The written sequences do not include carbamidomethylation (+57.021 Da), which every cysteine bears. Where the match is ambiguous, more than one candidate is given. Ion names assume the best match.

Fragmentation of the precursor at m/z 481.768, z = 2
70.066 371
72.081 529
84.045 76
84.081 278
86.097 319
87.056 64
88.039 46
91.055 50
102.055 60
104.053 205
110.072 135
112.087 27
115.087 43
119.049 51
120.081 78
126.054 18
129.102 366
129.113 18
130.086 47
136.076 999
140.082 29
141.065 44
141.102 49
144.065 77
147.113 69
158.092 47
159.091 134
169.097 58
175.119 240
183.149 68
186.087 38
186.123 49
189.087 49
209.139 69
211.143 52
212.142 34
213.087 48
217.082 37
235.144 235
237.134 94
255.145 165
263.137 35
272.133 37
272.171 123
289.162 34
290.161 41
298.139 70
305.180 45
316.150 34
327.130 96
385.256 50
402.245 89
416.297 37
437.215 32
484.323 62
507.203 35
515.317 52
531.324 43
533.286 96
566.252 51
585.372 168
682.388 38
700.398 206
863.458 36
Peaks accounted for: immonium P (70.066), immonium V (72.081), immonium L/I (86.097), immonium D (88.039), immonium R-NH3 (112.087), immonium R (129.113), immonium Y (136.076), y1-NH3 (158.092), y1 (175.119), internal-IP-CO (183.149), internal-DT-CO (189.087), internal-IP (211.143), internal-DT (217.082), a2 (235.144), y2-NH3 (255.145), b2 (263.137), y2 (272.171), internal-DTV-H2O (298.139), internal-DTV (316.150), y3 (385.256), y4 (484.323), y5 (585.372), y6-H2O (682.388), y6 (700.398), y7 (863.458)
Peptide call: VYDTVIPR, 0.99
Modifications: none | Calculated monoisotopic mass: 961.5233 Da | Bonds covered: 7 of 7 | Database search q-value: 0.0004 | Protein: Chromosome partitioning protein ParA (SAMN04488557_3241, A0A1I7NSE4) | Precursor neutral mass: 961.521 Da | Residues the ladder does not order: none

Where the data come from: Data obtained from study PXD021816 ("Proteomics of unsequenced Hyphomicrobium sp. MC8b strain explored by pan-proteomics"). Material from Hyphomicrobium sp. MC8b was analysed. The sample: strain: MC8b; material: cells; medium: mineral minimal medium; time: exponential phase; genome: PRJEB40967. The proteins were cleaved with trypsin. Mass spectrometer used: Q Exactive HF.